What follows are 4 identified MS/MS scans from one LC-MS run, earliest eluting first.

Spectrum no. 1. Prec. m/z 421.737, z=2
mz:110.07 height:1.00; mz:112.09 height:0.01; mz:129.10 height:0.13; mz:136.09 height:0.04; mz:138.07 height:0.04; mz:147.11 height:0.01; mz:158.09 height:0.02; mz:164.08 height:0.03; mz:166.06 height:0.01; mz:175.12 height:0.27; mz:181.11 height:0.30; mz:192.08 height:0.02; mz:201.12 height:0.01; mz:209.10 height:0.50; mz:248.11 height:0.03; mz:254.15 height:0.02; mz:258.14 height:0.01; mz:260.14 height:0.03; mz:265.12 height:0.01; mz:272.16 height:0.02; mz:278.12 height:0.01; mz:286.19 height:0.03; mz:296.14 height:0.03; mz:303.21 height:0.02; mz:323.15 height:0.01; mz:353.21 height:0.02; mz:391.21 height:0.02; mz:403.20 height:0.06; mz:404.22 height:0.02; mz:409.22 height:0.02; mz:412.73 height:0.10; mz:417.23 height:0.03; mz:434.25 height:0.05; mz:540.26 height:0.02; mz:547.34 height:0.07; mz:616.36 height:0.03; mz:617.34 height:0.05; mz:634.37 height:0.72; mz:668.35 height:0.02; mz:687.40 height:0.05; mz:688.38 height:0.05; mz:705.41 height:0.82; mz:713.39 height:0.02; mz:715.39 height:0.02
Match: HASLMKR (firm, 99%)
Marked peaks: 110.07 imm(H), 112.09 imm(R-NH3), 158.09 y1-NH3, 175.12 y1, 181.11 a2, 201.12 internal SL, 209.10 b2, 254.15 internal ASL-H2O, 260.14 internal MK, 272.16 internal ASL, 278.12 b3-H2O, 286.19 y2-NH3, 296.14 b3, 303.21 y2, 353.21 y6^2, 391.21 b4-H2O, 409.22 b4, 412.73 parent-H2O^2, 417.23 y3-NH3, 434.25 y3, 540.26 b5, 547.34 y4, 616.36 y5-H2O, 617.34 y5-NH3, 634.37 y5, 668.35 b6, 687.40 y6-H2O, 688.38 y6-NH3, 705.41 y6

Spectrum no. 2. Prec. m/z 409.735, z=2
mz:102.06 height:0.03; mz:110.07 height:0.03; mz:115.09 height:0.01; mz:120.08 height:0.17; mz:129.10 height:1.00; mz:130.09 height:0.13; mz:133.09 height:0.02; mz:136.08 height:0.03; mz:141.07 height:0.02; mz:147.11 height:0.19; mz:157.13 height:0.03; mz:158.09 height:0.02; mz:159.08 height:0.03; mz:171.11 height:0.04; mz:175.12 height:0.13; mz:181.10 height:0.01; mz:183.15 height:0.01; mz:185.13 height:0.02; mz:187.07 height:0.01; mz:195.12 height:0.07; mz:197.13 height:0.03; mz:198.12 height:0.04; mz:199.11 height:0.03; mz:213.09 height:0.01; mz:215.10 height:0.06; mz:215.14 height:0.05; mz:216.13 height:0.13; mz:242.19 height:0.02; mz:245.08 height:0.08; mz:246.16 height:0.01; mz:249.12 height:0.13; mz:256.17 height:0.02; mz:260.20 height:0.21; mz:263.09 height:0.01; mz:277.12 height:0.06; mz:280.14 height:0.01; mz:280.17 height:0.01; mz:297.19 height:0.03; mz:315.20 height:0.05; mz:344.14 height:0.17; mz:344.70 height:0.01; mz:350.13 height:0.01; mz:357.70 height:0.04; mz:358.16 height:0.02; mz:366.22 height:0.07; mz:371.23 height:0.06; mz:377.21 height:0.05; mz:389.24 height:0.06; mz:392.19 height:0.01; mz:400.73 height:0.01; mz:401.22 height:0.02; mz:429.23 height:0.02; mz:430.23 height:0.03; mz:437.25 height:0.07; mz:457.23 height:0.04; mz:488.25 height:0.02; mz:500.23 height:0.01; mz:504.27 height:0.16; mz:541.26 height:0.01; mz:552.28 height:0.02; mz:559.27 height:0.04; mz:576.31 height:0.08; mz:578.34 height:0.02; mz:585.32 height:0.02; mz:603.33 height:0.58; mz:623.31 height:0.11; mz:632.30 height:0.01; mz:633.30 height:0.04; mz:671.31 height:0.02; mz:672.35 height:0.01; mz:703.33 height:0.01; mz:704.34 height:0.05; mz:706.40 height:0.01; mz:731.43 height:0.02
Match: SKVDELK (firm, 99%)
Marked peaks: 102.06 imm(E), 129.10 y1-H2O, 130.09 y1-NH3, 147.11 y1, 198.12 b2-H2O, 199.11 b2-NH3, 216.13 b2, 242.19 y2-H2O, 260.20 y2, 297.19 b3-H2O, 315.20 b3, 344.14 internal VDE, 357.70 y6-NH3^2, 358.16 internal DEL, 366.22 y6^2, 371.23 y3-H2O, 389.24 y3, 400.73 parent-H2O^2, 401.22 parent-NH3^2, 430.23 b4, 457.23 internal VDEL, 504.27 y4, 541.26 b5-H2O, 559.27 b5, 585.32 y5-H2O, 603.33 y5, 672.35 b6, 731.43 y6

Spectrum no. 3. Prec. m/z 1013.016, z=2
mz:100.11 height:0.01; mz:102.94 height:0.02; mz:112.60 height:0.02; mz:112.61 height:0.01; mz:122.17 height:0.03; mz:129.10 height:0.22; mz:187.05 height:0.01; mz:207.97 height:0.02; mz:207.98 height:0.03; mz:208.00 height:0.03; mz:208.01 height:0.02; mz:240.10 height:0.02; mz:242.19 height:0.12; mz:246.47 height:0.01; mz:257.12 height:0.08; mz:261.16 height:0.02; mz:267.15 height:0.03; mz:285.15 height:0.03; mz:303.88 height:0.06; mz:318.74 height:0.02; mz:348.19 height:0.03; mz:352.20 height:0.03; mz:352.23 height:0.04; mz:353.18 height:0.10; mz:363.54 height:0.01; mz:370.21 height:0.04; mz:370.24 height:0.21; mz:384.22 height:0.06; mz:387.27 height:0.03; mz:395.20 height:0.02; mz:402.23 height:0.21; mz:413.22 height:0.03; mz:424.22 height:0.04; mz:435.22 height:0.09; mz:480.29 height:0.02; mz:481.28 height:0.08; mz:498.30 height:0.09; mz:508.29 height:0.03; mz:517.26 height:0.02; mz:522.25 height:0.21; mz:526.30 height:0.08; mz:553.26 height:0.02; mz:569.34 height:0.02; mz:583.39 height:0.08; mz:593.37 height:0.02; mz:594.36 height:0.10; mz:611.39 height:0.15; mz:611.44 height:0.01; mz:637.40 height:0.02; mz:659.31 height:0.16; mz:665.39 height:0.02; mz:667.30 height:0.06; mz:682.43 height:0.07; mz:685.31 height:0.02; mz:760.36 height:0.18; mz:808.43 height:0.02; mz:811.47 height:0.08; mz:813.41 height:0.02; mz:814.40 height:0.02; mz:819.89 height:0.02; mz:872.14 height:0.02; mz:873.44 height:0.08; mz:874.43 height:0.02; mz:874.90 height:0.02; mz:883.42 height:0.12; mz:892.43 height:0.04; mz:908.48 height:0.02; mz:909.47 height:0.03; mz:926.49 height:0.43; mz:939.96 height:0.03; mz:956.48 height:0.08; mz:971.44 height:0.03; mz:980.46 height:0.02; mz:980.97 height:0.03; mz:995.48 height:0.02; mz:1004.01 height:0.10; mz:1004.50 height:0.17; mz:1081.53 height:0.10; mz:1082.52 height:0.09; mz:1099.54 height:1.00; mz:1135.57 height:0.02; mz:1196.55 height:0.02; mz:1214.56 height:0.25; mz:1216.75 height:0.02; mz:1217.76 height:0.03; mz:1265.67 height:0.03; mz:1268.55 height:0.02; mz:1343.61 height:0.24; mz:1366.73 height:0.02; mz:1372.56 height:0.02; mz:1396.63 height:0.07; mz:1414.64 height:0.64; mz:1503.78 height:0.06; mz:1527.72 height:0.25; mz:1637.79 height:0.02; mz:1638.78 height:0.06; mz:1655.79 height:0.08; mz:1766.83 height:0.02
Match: LKQQIAEDPELTHSSSNK (firm, 99%)
Marked peaks: 129.10 y1-H2O, 242.19 b2, 257.12 internal QQ, 261.16 y2, 348.19 y3, 352.20 internal LTH, 352.23 b3-H2O, 370.21 internal QQI, 370.24 b3, 435.22 y4, 480.29 b4-H2O, 481.28 b4-NH3, 498.30 b4, 522.25 y5, 583.39 a5, 593.37 b5-H2O, 594.36 b5-NH3, 611.39 b5, 659.31 y6, 665.39 b6-NH3, 682.43 b6, 760.36 y7, 811.47 b7, 819.89 y15-NH3^2, 873.44 y8, 874.43 b16-NH3^2, 883.42 y16-H2O^2, 892.43 y16^2, 908.48 b8-H2O, 909.47 b8-NH3, 926.49 b8, 939.96 b17^2, 956.48 y17^2, 1004.01 parent-H2O^2, 1004.50 parent-NH3^2, 1081.53 y10-H2O, 1082.52 y10-NH3, 1099.54 y10, 1135.57 b10-NH3, 1196.55 y11-H2O, 1214.56 y11, 1265.67 b11, 1343.61 y12, 1366.73 b12, 1396.63 y13-H2O, 1414.64 y13, 1503.78 b13, 1527.72 y14, 1637.79 y15-H2O, 1638.78 y15-NH3, 1655.79 y15, 1766.83 y16-NH3

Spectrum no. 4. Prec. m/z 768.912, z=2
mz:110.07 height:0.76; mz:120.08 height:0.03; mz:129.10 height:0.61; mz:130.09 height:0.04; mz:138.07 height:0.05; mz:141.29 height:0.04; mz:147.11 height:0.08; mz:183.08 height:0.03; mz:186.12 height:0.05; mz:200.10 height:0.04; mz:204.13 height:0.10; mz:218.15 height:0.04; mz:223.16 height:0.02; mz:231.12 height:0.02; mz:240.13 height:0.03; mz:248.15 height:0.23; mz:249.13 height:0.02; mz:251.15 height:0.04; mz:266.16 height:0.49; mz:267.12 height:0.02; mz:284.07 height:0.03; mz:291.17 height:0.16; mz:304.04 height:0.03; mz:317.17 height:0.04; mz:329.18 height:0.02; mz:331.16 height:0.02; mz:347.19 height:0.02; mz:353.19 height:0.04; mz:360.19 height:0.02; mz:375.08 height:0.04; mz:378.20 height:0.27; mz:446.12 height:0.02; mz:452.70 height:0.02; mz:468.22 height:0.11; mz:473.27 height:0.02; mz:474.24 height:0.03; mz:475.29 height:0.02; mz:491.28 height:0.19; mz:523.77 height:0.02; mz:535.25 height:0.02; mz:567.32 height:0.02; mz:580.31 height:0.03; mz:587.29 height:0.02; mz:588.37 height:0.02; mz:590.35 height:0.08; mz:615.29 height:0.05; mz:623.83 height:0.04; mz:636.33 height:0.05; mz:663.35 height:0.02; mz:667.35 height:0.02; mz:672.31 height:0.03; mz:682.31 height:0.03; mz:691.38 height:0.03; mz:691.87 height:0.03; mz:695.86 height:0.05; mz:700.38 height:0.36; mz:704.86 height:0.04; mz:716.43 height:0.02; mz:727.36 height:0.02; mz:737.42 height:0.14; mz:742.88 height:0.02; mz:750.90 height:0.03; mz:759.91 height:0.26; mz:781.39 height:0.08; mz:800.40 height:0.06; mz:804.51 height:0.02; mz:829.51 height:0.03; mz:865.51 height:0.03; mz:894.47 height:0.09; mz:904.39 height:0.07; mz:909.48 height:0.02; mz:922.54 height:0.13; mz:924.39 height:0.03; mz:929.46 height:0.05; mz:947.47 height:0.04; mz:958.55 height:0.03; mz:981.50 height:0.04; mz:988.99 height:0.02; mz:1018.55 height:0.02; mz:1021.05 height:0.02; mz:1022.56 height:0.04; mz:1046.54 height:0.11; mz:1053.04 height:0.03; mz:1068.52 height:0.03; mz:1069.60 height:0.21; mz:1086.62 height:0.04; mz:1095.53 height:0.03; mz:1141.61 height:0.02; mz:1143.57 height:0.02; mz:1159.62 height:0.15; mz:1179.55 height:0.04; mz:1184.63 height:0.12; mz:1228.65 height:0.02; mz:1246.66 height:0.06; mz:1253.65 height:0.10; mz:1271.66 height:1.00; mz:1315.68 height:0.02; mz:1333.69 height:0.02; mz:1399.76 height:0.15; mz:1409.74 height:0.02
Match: HKSDFGKFVLSSGK (firm, 99%)
Marked peaks: 110.07 imm(H), 120.08 imm(F), 129.10 y1-H2O, 130.09 y1-NH3, 147.11 y1, 186.12 y2-H2O, 204.13 y2, 248.15 b2-H2O, 249.13 b2-NH3, 266.16 b2, 291.17 y3, 331.16 internal KSD, 353.19 b3, 360.19 y4-H2O, 378.20 y4, 468.22 b4, 473.27 y5-H2O, 474.24 b8^2, 491.28 y5, 523.77 b9^2, 580.31 b10^2, 587.29 a5, 590.35 y6, 615.29 b5, 623.83 b11^2, 636.33 y12^2, 667.35 b12^2, 672.31 b6, 691.38 y13-H2O^2, 691.87 y13-NH3^2, 695.86 b13^2, 700.38 y13^2, 737.42 y7, 759.91 parent-H2O^2, 800.40 b7, 865.51 y8, 922.54 y9, 929.46 b8-H2O, 947.47 b8, 1018.55 a9, 1046.54 b9, 1069.60 y10, 1141.61 b10-H2O, 1159.62 b10, 1184.63 y11, 1228.65 b11-H2O, 1246.66 b11, 1253.65 y12-H2O, 1271.66 y12, 1315.68 b12-H2O, 1333.69 b12, 1399.76 y13

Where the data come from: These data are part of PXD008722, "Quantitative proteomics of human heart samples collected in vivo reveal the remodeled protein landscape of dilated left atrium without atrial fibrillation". The sample was prepared from Homo sapiens. Sample details: material: right atrium biopsy; clinical group: mitral valve regurgitation; fraction: 6. The protease used was trypsin. Mass spectrometer Q Exactive, fragmentation HCD.